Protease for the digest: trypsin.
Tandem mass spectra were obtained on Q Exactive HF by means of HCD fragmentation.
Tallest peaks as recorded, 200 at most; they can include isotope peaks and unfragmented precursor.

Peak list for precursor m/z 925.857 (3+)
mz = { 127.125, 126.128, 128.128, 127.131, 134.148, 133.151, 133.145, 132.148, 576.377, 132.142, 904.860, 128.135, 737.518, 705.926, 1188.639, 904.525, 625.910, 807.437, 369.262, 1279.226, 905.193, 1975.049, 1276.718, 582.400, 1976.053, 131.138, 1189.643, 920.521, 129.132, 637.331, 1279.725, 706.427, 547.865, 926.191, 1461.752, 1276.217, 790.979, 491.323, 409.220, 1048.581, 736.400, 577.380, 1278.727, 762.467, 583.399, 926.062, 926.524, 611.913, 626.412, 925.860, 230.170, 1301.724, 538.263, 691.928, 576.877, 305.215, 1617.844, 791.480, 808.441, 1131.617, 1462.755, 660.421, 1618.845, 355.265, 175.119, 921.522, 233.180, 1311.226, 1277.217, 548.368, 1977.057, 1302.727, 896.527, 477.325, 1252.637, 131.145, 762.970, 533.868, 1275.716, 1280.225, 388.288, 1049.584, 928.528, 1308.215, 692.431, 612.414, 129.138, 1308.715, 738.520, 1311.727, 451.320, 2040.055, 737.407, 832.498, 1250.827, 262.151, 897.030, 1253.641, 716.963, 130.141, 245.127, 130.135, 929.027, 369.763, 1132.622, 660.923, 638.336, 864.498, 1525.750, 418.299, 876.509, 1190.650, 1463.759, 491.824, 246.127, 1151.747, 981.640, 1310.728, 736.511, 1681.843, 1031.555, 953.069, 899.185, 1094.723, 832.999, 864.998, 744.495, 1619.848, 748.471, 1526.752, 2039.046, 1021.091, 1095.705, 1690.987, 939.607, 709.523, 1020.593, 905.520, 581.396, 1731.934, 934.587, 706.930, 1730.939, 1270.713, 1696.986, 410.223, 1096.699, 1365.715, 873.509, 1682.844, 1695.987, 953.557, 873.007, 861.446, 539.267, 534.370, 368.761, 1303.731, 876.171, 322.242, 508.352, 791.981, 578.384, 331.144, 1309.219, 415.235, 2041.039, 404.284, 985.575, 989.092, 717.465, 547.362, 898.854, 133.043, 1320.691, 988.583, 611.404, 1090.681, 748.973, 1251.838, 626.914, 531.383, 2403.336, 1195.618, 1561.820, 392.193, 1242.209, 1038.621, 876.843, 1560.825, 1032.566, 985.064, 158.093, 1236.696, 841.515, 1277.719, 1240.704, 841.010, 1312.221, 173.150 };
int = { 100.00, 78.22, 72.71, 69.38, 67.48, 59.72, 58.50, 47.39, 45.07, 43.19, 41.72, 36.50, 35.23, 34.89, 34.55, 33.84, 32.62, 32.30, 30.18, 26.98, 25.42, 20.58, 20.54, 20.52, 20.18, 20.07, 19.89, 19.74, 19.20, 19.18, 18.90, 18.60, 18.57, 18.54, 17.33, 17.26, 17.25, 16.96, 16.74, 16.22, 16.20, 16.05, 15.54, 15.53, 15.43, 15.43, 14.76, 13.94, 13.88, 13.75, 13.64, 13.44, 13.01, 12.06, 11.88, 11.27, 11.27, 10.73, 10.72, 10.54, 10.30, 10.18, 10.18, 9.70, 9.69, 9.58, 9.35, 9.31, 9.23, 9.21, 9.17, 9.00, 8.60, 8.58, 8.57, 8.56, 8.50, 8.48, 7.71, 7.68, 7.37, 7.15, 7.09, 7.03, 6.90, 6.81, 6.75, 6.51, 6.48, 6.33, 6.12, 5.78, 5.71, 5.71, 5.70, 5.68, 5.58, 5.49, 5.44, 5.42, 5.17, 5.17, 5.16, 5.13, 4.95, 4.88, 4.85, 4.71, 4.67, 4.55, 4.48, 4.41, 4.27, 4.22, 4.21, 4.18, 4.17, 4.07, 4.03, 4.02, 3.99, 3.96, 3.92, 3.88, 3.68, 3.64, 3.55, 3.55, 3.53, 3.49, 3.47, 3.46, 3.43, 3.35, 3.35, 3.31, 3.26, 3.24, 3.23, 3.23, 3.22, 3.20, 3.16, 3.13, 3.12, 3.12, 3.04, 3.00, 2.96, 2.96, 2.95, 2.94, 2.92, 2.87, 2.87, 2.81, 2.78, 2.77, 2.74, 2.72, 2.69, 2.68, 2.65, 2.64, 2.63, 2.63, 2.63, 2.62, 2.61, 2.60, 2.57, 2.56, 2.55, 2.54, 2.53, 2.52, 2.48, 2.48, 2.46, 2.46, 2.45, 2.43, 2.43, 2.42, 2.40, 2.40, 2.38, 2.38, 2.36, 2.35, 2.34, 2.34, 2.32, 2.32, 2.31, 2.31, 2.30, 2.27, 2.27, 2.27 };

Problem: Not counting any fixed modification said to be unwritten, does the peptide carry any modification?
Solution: Reportable modification: yes; a TMTpro tag on the N-terminus, a TMTpro tag on K1, carbamidomethylation on C7 and oxidation on M10.

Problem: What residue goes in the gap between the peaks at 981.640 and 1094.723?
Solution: The gap comes to 113.083. The residue that fits is leucine or isoleucine (L/I), residue mass 113.084.

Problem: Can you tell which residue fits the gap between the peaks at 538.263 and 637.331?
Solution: The gap amounts to 99.068; the matching residue is valine (V) at residue mass 99.068.

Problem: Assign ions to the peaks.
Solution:
  175.119 y1
  262.151 y2
  409.220 y3
  538.263 y4
  637.331 y5
  736.400 y6
  807.437 y7
  920.521 y8
  1048.581 y9
  1195.618 y10
  1252.637 y11
  1365.715 y12
  1525.750 y13
  1681.843 y15
  2039.046 y18
  737.518 b1
  369.262 b1^2+
  981.640 b3
  491.323 b3^2+
  1094.723 b4
  547.865 b4^2+
  1151.747 b5
  576.377 b5^2+
  625.910 b6^2+
  705.926 b7^2+
  762.467 b8^2+
  790.979 b9^2+
  864.498 b10^2+
  928.528 b11^2+
  985.064 b12^2+
  1020.593 b13^2+
  158.093 y1-NH3
  245.127 y2-NH3
  392.193 y3-NH3
  1031.555 y9-NH3
  1131.617 y10-CH4SO
  1188.639 y11-CH4SO
  1301.724 y12-CH4SO
  1461.752 y13-CH4SO
  1560.825 y14-CH4SO
  1617.844 y15-CH4SO
  1730.939 y16-CH4SO
  1975.049 y18-CH4SO
  709.523 a1
  904.525 parent-CH4SO^3+
  925.860 parent^3+
  331.144 internal C[+57.0215]LG
  415.235 internal PFLG
  133.043 imm C(cam)
  305.215 cleaved tag
  126.128 reporter ion
  127.125 reporter ion
  127.131 reporter ion
  128.128 reporter ion
  128.135 reporter ion
  129.132 reporter ion
  129.138 reporter ion
  130.135 reporter ion
  130.141 reporter ion
  131.138 reporter ion
  131.145 reporter ion
  132.142 reporter ion
  132.148 reporter ion
  133.145 reporter ion
  133.151 reporter ion
  134.148 reporter ion
  369.763 b1^2+ M+1
  410.223 y3 M+1
  491.824 b3^2+ M+1
  539.267 y4 M+1
  548.368 b4^2+ M+1
  576.877 b5^2+ M+1
  577.380 b5^2+ M+2
  626.412 b6^2+ M+1
  626.914 b6^2+ M+2
  638.336 y5 M+1
  706.427 b7^2+ M+1
  706.930 b7^2+ M+2
  737.407 y6 M+1
  738.520 b1 M+1
  762.970 b8^2+ M+1
  791.480 b9^2+ M+1
  791.981 b9^2+ M+2
  808.441 y7 M+1
  864.998 b10^2+ M+1
  904.860 parent-CH4SO^3+ M+1
  905.193 parent-CH4SO^3+ M+2
  905.520 parent-CH4SO^3+ M+3
  921.522 y8 M+1
  926.191 parent^3+ M+1
  926.524 parent^3+ M+2
  929.027 b11^2+ M+1
  1021.091 b13^2+ M+1
  1032.566 y9-NH3 M+1
  1049.584 y9 M+1
  1132.622 y10-CH4SO M+1
  1189.643 y11-CH4SO M+1
  1190.650 y11-CH4SO M+2
  1253.641 y11 M+1
  1302.727 y12-CH4SO M+1
  1303.731 y12-CH4SO M+2
  1462.755 y13-CH4SO M+1
  1463.759 y13-CH4SO M+2
  1526.752 y13 M+1
  1561.820 y14-CH4SO M+1
  1618.845 y15-CH4SO M+1
  1619.848 y15-CH4SO M+2
  1682.844 y15 M+1
  1731.934 y16-CH4SO M+1
  1976.053 y18-CH4SO M+1
  1977.057 y18-CH4SO M+2
  2040.055 y18 M+1

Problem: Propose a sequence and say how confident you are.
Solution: [+304.2071]-K[+304.2071]PFLGVC[+57.0215]LGM[+15.9949]QLAVVEFSR, near certain, 99%

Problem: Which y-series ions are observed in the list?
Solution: y1, y2, y3, y4, y5, y6, y7, y8, y9, y10, y11, y12, y13, y15 and y18.

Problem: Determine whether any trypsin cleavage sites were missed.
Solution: Zero missed sites.

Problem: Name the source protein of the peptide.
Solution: CTP synthase 1 (CTPS1, P17812), residues 393 to 411.

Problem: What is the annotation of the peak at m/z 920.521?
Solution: The peak at m/z 920.521 comes from y8, that is, the last 8 residues (LAVVEFSR), charge 1+.